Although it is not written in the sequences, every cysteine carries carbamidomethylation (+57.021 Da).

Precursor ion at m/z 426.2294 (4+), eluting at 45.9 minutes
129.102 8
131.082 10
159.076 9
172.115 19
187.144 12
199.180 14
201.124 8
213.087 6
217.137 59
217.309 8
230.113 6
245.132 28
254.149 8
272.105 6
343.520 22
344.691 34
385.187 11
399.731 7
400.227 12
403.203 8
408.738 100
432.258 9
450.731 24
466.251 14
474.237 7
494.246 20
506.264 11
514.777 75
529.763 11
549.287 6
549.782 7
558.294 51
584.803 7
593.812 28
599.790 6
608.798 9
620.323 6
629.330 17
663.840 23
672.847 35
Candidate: MLISAASPDIRDREK, 99%
Mods: none
Formula: C71H124N22O24S
Explained intensity: 74%
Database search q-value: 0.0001
Protein: Transcription factor E2F7 (E2F7, Q96AV8)
Measured neutral mass: 1700.888 Da
Fragment ions:
- 129.102: y1-H2O+
- 131.082: int(SA-CO)
- 159.076: int(SA)
- 201.124: int(IS)
- 213.087: int(PD)
- 217.137: a2+
- 230.113: int(SAA)
- 245.132: b2+
- 343.520: y8+++
- 399.731: y6-H2O++
- 400.227: y6-NH3++
- 408.738: y6++
- 432.258: y3+
- 466.251: y7++
- 506.264: y8-NH3++
- 514.777: y8++
- 549.287: y9-H2O++
- 549.782: y9-NH3++
- 558.294: y9++
- 584.803: y10-H2O++
- 593.812: y10++
- 620.323: y11-H2O++
- 629.330: y11++
- 663.840: y12-H2O++
- 672.847: y12++

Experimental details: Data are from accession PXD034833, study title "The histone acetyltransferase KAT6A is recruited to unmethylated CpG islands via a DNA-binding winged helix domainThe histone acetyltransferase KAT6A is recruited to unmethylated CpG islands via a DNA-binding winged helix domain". This sample is of Homo sapiens origin. Recorded for this sample: strain: HEK293; material: cells; extract: FLAG immunoprecipitation. Cleaved with trypsin. MS/MS on Q Exactive HF, fragmentation by HCD.